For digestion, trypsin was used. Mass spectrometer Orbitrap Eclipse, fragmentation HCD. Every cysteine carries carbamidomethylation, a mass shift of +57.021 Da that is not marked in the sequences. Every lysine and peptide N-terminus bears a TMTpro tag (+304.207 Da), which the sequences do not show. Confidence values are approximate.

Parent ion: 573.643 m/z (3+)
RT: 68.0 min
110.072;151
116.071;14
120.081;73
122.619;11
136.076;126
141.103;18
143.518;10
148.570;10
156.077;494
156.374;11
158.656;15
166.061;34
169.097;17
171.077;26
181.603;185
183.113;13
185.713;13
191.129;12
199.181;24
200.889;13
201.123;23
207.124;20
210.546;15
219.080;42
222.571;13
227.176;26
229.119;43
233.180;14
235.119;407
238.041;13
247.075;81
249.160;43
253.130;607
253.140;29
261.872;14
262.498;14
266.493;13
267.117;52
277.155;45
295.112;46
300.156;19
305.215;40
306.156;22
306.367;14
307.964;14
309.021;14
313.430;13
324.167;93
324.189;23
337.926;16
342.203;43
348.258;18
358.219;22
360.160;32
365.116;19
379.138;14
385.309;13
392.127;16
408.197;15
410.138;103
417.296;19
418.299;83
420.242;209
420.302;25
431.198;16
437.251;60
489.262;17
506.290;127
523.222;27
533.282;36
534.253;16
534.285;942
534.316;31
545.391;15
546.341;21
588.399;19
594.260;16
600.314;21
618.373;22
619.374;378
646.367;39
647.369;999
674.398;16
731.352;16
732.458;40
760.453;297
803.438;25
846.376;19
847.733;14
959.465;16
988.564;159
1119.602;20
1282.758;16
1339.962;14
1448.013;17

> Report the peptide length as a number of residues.
Length: 12 residues.

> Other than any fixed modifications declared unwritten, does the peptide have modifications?
Negative.

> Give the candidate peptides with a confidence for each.
  DNLLLDMYLAPH - high, 99%

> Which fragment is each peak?
b3 at 647.369 | b2 at 534.285 | y2 at 253.130 | y1 at 156.077 | y2-H2O at 235.119 | a3 at 619.374 | b4 at 760.453 | b1 at 420.242 | b6 at 988.564 | imm(H) at 110.072 | a2 at 506.290 | imm(Y) at 136.076 | internal DMY at 410.138 | y3 at 324.167 | internal DM at 247.075 | y4 at 437.251 | internal MY-CO at 267.117 | internal MY at 295.112 | internal YL at 277.155 | internal LLD at 342.203 | internal LD at 229.119 | internal YL-CO at 249.160 | internal DM-CO at 219.080 | intact tag at 305.215 | a4 at 732.458 | internal LDM at 360.160 | internal LDMY at 523.222 | internal LL at 227.176 | internal LL-CO at 199.181 | internal LD-CO at 201.123 | y3-H2O at 306.156 | y5 at 600.314 | b7 at 1119.602 | y7 at 846.376 | internal AP-CO at 141.103 | internal AP at 169.097 | y8 at 959.465 | y6 at 731.352 | internal MYL at 408.197

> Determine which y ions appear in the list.
y1, y2, y3, y4, y5, y6, y7 and y8.

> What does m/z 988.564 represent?
Identity of m/z 988.564: b6 - the first 6 residues (DNLLLD), charge 1+.